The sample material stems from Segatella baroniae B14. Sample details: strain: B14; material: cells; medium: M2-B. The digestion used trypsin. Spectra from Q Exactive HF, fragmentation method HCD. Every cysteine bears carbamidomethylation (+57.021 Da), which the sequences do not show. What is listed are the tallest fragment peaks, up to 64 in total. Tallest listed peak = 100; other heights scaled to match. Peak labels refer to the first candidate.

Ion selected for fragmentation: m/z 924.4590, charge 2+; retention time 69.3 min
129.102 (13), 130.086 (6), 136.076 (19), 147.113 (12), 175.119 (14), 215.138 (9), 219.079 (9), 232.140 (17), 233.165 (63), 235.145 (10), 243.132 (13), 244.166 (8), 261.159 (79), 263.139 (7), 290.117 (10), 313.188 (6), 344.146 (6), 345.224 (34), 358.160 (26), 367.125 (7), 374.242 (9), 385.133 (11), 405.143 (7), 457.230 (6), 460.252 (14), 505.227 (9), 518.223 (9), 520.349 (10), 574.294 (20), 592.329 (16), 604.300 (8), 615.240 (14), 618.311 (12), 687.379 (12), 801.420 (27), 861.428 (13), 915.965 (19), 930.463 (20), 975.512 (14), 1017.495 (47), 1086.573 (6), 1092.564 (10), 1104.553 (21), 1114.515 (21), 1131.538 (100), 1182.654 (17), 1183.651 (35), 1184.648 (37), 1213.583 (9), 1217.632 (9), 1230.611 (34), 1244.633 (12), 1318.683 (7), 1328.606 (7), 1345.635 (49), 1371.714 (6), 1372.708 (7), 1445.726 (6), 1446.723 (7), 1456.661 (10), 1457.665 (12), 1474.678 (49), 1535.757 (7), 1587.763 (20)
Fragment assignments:
m/z 175.119: y1 +R
m/z 232.140: y2 +G
m/z 345.224: y3 +L
m/z 460.252: y4 +D
m/z 574.294: y5 +N
m/z 687.379: y6 +L
m/z 801.420: y7 +N
m/z 930.463: y8 +E
m/z 1017.495: y9 +S
m/z 1131.538: y10 +N
m/z 1230.611: y11 +V
m/z 1345.635: y12 +D
m/z 1474.678: y13 +E
m/z 1587.763: y14 +I
m/z 261.159: b2 +LF
m/z 374.242: b3 +I
m/z 618.311: b5 +ED
m/z 1114.515: y10-NH3
m/z 1213.583: y11-NH3
m/z 1328.606: y12-NH3
m/z 1456.661: y13-H2O
m/z 233.165: a2
m/z 215.138: int(IE-CO)
m/z 243.132: int(IE)
m/z 344.146: int(EDV)
m/z 358.160: int(IED)
m/z 457.230: int(IEDV)
m/z 505.227: int(FIED)
m/z 1457.665: y13-H2O 13C
ID: LFIEDVNSENLNDLGR (99%)
Mass error: -1.4 ppm; Matched intensity: 64%; Backbone bonds with an ion: 14 of 15; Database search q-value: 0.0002; From protein: Uncharacterized protein (PBR_2047, D8DWL3); Precursor neutral mass: 1846.903 Da